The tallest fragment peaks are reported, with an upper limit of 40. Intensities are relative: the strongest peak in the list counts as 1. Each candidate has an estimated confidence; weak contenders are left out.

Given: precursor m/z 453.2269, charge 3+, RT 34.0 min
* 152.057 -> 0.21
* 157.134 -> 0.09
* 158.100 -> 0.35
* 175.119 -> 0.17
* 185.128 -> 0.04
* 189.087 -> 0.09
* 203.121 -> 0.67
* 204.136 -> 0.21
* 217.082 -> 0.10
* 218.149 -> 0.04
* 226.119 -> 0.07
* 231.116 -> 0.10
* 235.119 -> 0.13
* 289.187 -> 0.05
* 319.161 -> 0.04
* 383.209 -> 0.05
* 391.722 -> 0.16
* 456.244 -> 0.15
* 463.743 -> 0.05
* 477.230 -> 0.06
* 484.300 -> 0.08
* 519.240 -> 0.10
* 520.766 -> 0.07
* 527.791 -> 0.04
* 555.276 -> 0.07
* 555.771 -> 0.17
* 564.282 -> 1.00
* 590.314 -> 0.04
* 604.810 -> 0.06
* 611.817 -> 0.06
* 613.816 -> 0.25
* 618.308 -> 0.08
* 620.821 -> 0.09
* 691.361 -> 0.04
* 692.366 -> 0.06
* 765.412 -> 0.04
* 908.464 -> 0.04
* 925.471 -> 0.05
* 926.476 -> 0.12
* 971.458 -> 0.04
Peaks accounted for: 175.12: y1+, 391.72: y7++, 456.24: y8++, 520.77: y9++, 564.28: y10++, 613.82: y11++, 231.12: b2+, 484.30: y4-NH3+, 765.41: y7-NH3+, 383.21: y7-NH3++, 555.28: y10-H2O++, 555.77: y10-NH3++, 604.81: y11-H2O++, 203.12: a2+, 189.09: int SE-CO, 217.08: int SE
Leading candidate: MVSEESGHGLRR [99%]
Modifications: none | Chemical formula: C54H92N20O19S | Calculated mass: 1356.6568 Da | Intensity explained: 60% | Bonds covered: 6 of 11 | Protein: Polyketide cyclase (SPO2652a, V5UZ30) | Residues: 110-121 | Taxon: Ruegeria pomeroyi | Precursor neutral mass: 1356.659 Da

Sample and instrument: The study covers Alteromonas macleodii and Ruegeria pomeroyi DSS-3. Experimental condition: strain: DSS-3; material: cells; medium: glucose + acetate. Protein cleavage by trypsin. The instrument was Orbitrap Fusion.